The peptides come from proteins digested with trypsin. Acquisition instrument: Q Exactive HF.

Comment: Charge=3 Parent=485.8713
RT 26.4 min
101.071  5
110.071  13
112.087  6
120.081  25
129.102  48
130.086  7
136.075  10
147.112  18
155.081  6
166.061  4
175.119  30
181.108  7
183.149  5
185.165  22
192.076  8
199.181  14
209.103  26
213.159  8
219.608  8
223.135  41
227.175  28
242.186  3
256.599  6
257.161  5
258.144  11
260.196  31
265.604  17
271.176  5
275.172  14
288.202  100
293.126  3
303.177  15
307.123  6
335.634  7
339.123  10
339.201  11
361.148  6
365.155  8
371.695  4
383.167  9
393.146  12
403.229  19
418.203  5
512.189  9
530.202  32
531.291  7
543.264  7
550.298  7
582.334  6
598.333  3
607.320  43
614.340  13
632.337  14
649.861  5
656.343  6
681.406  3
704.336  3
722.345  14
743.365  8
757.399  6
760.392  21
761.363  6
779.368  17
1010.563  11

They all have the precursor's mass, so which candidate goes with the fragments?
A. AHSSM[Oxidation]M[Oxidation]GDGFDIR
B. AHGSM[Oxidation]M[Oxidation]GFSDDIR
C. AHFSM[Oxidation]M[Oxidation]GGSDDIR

The answer is AHSSM[Oxidation]M[Oxidation]GDGFDIR, option A. Matched fragment ions of the b and y series: 12 for A, 4 for B and 4 for C.

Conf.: 0.99
Assigned peaks: 175.12 y1; 288.20 y2; 403.23 y3; 550.30 y4; 607.32 y5; 722.35 y6; 779.37 y7; 209.10 b2; 383.17 b4; 530.20 b5; 265.60 b5(2+); 339.12 b6(2+); 271.18 y2-17; 704.34 y6-18; 761.36 y7-18; 365.16 b4-18; 512.19 b5-18; 256.60 b5-18(2+); 181.11 a2; 110.07 immonium H; 112.09 immonium R-17; 120.08 immonium F
Probable second peptide in the scan: VIQTLDQR [z=2] - 213.16 b2; 303.18 y2; 418.20 y3; 531.29 y4; 632.34 y5; 760.39 y6